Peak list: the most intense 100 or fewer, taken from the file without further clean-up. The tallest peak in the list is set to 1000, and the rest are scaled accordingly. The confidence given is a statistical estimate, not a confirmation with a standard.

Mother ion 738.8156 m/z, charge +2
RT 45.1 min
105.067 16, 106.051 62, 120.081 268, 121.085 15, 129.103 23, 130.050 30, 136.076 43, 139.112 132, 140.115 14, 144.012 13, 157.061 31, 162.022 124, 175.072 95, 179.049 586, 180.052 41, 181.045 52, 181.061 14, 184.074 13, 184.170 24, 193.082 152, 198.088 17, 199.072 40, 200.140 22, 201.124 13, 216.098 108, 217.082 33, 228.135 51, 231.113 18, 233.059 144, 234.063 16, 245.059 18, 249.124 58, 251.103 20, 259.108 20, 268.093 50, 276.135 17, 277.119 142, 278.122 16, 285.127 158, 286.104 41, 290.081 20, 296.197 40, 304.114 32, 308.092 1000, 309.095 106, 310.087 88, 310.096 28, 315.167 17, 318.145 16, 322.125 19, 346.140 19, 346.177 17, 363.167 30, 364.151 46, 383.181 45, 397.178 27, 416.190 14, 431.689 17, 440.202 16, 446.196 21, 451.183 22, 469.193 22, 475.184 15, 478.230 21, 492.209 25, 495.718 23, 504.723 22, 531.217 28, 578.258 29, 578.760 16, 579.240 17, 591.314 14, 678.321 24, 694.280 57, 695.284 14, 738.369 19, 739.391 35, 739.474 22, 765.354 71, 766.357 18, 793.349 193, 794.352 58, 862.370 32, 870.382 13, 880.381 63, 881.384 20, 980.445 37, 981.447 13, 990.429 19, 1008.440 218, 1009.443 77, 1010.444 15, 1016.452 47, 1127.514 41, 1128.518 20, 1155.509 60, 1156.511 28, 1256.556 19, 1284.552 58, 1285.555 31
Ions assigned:
106.051	y1 +S
193.082	y2 +S
322.125	y3 +E
469.193	y4 +F
416.190	b4
531.217	b5 +D
694.280	b6 +Y
793.349	b7 +V
397.178	b7(2+)
880.381	b8 +S
1008.440	b9 +Q
504.723	b9(2+)
1155.509	b10 +F
578.258	b10(2+)
1284.552	b11 +E
304.114	y3-18
451.183	y4-18
579.240	y5-18
1256.556	y11-18
862.370	b8-18
431.689	b8-18(2+)
990.429	b9-18
495.718	b9-18(2+)
175.072	a2
765.354	a7
980.445	a9
1127.514	a10
315.167	int. VSQ
346.140	int. FES-18
363.167	int. SQF
364.151	int. FES
478.230	int. YVSQ
492.209	int. SQFE
120.081	F immonium
136.076	Y immonium
121.085	F immonium M+1
578.760	b10(2+) M+1
695.284	b6 M+1
766.357	a7 M+1
794.352	b7 M+1
881.384	b8 M+1
981.447	a9 M+1
1009.443	b9 M+1
1010.444	b9 M+2
1128.518	a10 M+1
1156.511	b10 M+1
1285.555	b11 M+1
Rank 1: DSGRDYVSQFESS
Probability: 0.99
Other contenders: nothing close
Formula: C61H89N17O26; Bond coverage: 9 of 12; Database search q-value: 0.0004; From protein: Apolipoprotein A-I (Apoa1, Q00623); Location: 47-59; Species: Mus musculus; Precursor neutral mass: 1475.617 Da; Residues whose order the peaks leave open: D1-R4

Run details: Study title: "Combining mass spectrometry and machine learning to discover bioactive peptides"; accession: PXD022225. Biological source: Mus musculus. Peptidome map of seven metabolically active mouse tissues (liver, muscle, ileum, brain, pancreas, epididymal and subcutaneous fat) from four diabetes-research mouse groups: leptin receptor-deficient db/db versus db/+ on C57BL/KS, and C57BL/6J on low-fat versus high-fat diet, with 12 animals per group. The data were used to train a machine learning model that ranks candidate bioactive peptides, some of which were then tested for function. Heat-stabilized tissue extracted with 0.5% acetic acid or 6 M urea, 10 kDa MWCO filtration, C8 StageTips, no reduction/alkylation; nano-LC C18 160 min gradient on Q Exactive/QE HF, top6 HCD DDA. Digestion: none; peptides measured without protease treatment. Method used for fragmentation: HCD.